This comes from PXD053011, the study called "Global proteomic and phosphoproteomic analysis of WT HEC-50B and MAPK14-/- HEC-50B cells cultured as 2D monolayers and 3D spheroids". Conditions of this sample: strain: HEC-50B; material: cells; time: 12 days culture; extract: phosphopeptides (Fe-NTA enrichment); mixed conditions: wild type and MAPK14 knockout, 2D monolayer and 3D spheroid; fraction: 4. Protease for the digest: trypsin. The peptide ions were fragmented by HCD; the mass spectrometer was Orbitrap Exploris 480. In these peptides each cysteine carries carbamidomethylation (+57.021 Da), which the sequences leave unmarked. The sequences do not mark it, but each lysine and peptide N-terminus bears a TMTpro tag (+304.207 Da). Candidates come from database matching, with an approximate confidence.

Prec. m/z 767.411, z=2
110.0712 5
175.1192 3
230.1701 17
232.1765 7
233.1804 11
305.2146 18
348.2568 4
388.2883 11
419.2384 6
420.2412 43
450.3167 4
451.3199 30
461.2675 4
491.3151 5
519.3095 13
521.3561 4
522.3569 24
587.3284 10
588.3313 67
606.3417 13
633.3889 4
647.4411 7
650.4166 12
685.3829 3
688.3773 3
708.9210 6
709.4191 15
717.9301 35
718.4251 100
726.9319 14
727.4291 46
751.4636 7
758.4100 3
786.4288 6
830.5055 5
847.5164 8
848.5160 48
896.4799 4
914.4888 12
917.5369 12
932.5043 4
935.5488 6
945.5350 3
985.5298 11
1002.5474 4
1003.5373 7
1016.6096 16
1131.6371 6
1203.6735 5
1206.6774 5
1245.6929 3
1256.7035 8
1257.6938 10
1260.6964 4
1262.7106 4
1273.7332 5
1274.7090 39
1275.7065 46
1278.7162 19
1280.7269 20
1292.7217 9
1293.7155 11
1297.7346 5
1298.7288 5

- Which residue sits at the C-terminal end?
  Lysine, written K.

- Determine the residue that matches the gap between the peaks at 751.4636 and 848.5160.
  Peak-to-peak difference 97.0524; matches proline (P), residue mass 97.0528.

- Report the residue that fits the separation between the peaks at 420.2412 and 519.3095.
  A gap of 99.0683 fits valine (V), residue mass 99.0684.

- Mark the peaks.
    305.2146 intact tag
  420.2412 b1+
  451.3199 y1+
  491.3151 a2+
  519.3095 b2+
  522.3569 y2+
  588.3313 b3-H3PO4+
  633.3889 y3-NH3+
  650.4166 y3+
  685.3829 b4-H3PO4+
  718.4251 parent-H3PO4++
  751.4636 y4+
  758.4100 parent-H2O++
  786.4288 b5-H3PO4+
  830.5055 y5-H2O+
  848.5160 y5+
  914.4888 b6-H3PO4+
  917.5369 y6-H3PO4+
  985.5298 b7-H3PO4+
  1016.6096 y7-H3PO4+

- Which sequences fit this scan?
  DVS(+79.97)PTQAK, 0.99

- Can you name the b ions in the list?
  b1 and b2.